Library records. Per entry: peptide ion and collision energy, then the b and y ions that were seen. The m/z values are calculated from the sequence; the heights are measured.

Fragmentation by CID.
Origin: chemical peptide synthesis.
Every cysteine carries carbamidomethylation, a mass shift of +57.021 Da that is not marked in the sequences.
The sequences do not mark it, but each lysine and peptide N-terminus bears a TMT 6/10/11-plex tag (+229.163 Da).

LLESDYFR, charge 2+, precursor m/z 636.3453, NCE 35
'322.187','10' y2 / '343.254','120' b1 / '344.158','10' y5²⁺ / '456.338','90' b2 / '485.251','979' y3 /
'585.381','200' b3 / '600.278','20' y4 / '672.413','30' b4 / '687.310','170' y5 / '787.440','999' b5 /
'816.352','80' y6 / '929.436','180' y7 / '950.503','180' b6 / '1097.572','110' b7

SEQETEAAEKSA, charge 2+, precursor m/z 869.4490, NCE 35
'317.202','20' b1 / '446.245','60' b2 / '467.756','10' y7²⁺ / '518.280','10' y8²⁺ / '534.345','150' y3 /
'574.303','60' b3 / '582.801','50' y9²⁺ / '646.830','40' y10²⁺ / '663.387','130' y4 / '703.346','160' b4 /
'711.352','70' y11²⁺ / '734.425','150' y5 / '781.409','370' b10²⁺ / '804.394','130' b5 / '805.462','500' y6 /
'824.925','999' b11²⁺ / '933.436','150' b6 / '934.504','170' y7 / '1004.473','170' b7 / '1035.552','170' y8 /
'1075.510','80' b8 / '1164.595','120' y9 / '1204.553','170' b9 / '1292.653','50' y10 / '1421.696','40' y11

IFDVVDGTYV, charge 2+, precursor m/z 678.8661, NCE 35
'281.150','500' y2 / '343.254','83' b1 / '554.246','416' y5 / '653.314','83' y6 / '704.418','83' b4 /
'803.486','583' b5 / '918.513','83' b6 / '1076.583','999' b8

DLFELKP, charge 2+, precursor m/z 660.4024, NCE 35
'345.197','80' b1 / '458.281','50' b2 / '473.328','60' y2 / '586.413','70' y3 / '602.871','999' b6²⁺ /
'605.350','50' b3 / '715.455','30' y4 / '734.392','80' b4 / '847.476','50' b5 / '862.524','50' y5 /
'975.608','40' y6

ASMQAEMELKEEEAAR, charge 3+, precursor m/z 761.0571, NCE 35
'301.207','92' b1 / '317.193','185' y3 / '388.239','74' b2 / '446.236','204' y4 / '519.280','92' b3 /
'531.293','74' y7²⁺ / '575.278','222' y5 / '587.835','314' y8²⁺ / '647.338','185' b4 / '652.356','37' y9²⁺ /
'704.321','130' y6 / '717.877','351' y10²⁺ / '718.376','462' b5 / '782.398','55' y11²⁺ / '789.425','333' b10²⁺ /
'817.917','92' y12²⁺ / '847.418','389' b6 / '853.947','296' b11²⁺ / '881.946','55' y13²⁺ / '918.468','666' b12²⁺ /
'947.466','55' y14²⁺ / '978.459','92' b7 / '982.989','999' b13²⁺ / '990.982','537' y15²⁺ / '1018.508','444' b14²⁺ /
'1054.026','426' b15²⁺ / '1061.579','259' y7 / '1107.501','222' b8 / '1174.663','55' y8 / '1220.585','37' b9 /
'1303.706','19' y9 / '1434.746','19' y10

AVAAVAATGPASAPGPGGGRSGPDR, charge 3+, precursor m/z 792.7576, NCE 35
'301.207','120' b1 / '372.691','30' y7²⁺ / '387.199','10' y3 / '400.276','100' b2 / '444.220','40' y4 /
'471.313','130' b3 / '478.239','20' y10²⁺ / '531.252','70' y5 / '542.350','200' b4 / '555.276','150' y12²⁺ /
'590.794','50' y13²⁺ / '641.418','260' b5 / '712.456','200' b6 / '718.355','70' y16²⁺ / '744.375','10' y7 /
'746.866','120' y17²⁺ / '797.390','20' y18²⁺ / '832.909','70' y19²⁺ / '868.427','110' y20²⁺ / '884.540','120' b8 /
'917.961','170' y21²⁺ / '923.510','190' b20²⁺ / '941.562','70' b9 / '953.480','220' y22²⁺ / '967.026','60' b21²⁺ /
'988.998','430' y23²⁺ / '995.537','60' b22²⁺ / '1038.615','300' b10 / '1044.063','10' b23²⁺ / '1101.577','999' b24²⁺ /
'1109.652','350' b11 / '1196.684','30' b12 / '1267.614','30' y14

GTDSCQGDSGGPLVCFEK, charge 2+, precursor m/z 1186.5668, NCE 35
'376.276','100' y1 / '388.239','30' b2 / '503.266','320' b3 / '505.318','80' y2 / '590.298','40' b4 /
'652.387','80' y3 / '750.329','40' b5 / '812.417','410' y4 / '878.388','130' b6 / '911.486','120' y5 /
'935.409','50' b7 / '1024.570','20' y6 / '1050.436','999' b8 / '1121.623','190' y7 / '1137.468','120' b9 /
'1178.644','120' y8 / '1194.490','30' b10 / '1235.666','140' y9 / '1251.511','100' b11 / '1322.698','889' y10 /
'1437.724','40' y11 / '1461.648','100' b13 / '1494.746','120' y12 / '1560.716','270' b14 / '1622.805','20' y13 /
'1720.747','30' b15 / '1782.835','30' y14 / '1867.815','30' b16 / '1869.867','180' y15 / '1984.894','20' y16 /
'1996.858','50' b17

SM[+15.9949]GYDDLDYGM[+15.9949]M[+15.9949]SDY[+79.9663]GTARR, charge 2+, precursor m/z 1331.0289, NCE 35
'799.349','110' b5 / '803.356','80' y6 / '914.376','120' b6 / '1027.460','20' b7 / '1142.487','270' b8 /
'1243.973','20' b19²⁺ / '1299.486','999' y10 / '1305.551','20' b9 / '1356.507','10' y11 / '1519.571','150' y12 /
'1747.682','60' y14 / '1858.702','50' b14 / '1862.708','50' y15

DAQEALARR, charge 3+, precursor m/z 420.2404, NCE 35
'175.119','220' y1 / '201.632','20' y3²⁺ / '258.174','80' y4²⁺ / '293.693','999' y5²⁺ / '331.220','30' y2 /
'345.197','200' b1 / '358.214','30' y6²⁺ / '402.257','160' y3 / '457.762','509' y8²⁺ / '515.341','120' y4 /
'542.801','380' b8²⁺ / '544.293','250' b3 / '586.378','40' y5 / '673.335','440' b4 / '744.373','140' b5 /
'857.457','20' b6 / '928.494','20' b7

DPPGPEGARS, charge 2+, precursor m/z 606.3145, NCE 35
'345.197','779' b1 / '385.693','20' y8²⁺ / '390.210','80' y4 / '434.220','70' y9²⁺ / '442.250','10' b2 /
'519.252','10' y5 / '539.303','20' b3 / '553.793','110' b9²⁺ / '596.324','50' b4 / '673.326','50' y7 /
'770.379','30' y8 / '822.419','70' b6 / '867.432','999' y9 / '879.441','10' b7 / '950.478','10' b8

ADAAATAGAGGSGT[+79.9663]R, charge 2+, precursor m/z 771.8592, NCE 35
'301.207','100' b1 / '343.137','30' y7²⁺ / '356.133','50' y2 / '371.648','30' y8²⁺ / '407.166','40' y9²⁺ /
'413.154','30' y3 / '416.234','999' b2 / '487.271','210' b3 / '500.186','60' y4 / '528.727','30' y12²⁺ /
'557.208','100' y5 / '558.308','290' b4 / '564.246','60' y13²⁺ / '614.229','180' y6 / '621.759','30' y14²⁺ /
'629.346','250' b5 / '685.266','110' y7 / '730.393','250' b6 / '742.288','300' y8 / '801.430','180' b7 /
'813.325','110' y9 / '858.452','170' b8 / '914.373','150' y10 / '929.489','320' b9 / '985.410','110' y11 /
'986.510','200' b10 / '1043.532','80' b11 / '1056.447','70' y12 / '1127.484','549' y13 / '1130.564','50' b12 /
'1187.585','90' b13 / '1242.511','70' y14 / '1368.599','70' b14

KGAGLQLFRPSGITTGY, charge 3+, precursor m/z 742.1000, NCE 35
'239.103','78' y2 / '294.218','16' b1²⁺ / '322.728','31' b2²⁺ / '340.150','47' y3 / '358.247','78' b3²⁺ /
'386.758','140' b4²⁺ / '441.198','31' y4 / '443.300','203' b5²⁺ / '507.329','562' b6²⁺ / '549.783','78' y10²⁺ /
'563.871','328' b7²⁺ / '587.428','94' b1 / '606.325','31' y11²⁺ / '611.304','31' y6 / '637.405','203' b8²⁺ /
'644.450','62' b2 / '670.354','31' y12²⁺ / '698.336','47' y7 / '715.487','749' b3 / '726.896','328' y13²⁺ /
'772.508','31' b4 / '790.925','31' y15²⁺ / '795.388','125' y8 / '807.498','94' b11²⁺ / '819.436','16' y16²⁺ /
'836.009','250' b12²⁺ / '885.592','94' b5 / '892.551','937' b13²⁺ / '943.075','999' b14²⁺ / '951.489','140' y9 /
'993.599','468' b15²⁺ / '1013.651','94' b6 / '1022.109','562' b16²⁺ / '1098.558','172' y10 / '1126.735','31' b7 /
'1211.642','109' y11 / '1273.803','16' b8 / '1339.700','62' y12 / '1509.806','16' y14